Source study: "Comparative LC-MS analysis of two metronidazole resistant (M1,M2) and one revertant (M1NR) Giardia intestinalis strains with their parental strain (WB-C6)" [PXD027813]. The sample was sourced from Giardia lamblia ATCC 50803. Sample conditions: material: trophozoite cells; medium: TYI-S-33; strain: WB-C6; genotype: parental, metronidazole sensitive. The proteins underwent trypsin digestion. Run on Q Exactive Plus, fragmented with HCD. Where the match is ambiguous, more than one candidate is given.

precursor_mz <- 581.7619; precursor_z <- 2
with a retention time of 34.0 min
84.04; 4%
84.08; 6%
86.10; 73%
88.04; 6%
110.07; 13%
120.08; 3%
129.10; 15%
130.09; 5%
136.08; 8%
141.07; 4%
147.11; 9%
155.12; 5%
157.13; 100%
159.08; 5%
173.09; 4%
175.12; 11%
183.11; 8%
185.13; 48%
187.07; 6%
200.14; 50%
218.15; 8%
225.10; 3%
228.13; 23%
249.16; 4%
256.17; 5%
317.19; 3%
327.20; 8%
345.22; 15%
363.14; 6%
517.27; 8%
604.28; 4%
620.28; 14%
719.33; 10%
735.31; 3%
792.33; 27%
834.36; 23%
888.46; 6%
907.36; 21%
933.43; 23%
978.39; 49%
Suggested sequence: AIADGDC(cam)DGLR (prob. 99%)
Modifications: carbamidomethylation on C7 | Chemical formula: C45H75N15O19S | Calculated monoisotopic mass: 1161.5084 Da | Explained intensity: 59% | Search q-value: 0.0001 | Source protein: Ankyrin repeat protein 3 (GL50803_0012139, A8B9H1) | Taxon: Giardia intestinalis | Measured neutral mass: 1161.509 Da | Stretches of unproven order: A1-I2, C7-D8, G9-L10
Peak identities: 86.10 [L/I immonium], 88.04 [D immonium], 157.13 [a2], 159.08 [internal AD-CO], 175.12 [y1], 185.13 [b2], 187.07 [internal AD], 256.17 [b3], 345.22 [y3], 620.28 [y5], 735.31 [y6], 792.33 [y7], 907.36 [y8], 978.39 [y9]
Likely interfering peptide: NLVDSDAEAAR, charge 2, m/z 580.78; its peaks: 228.13 [b2], 317.19 [y3], 327.20 [b3], 517.27 [y5], 719.33 [y7], 834.36 [y8], 933.43 [y9]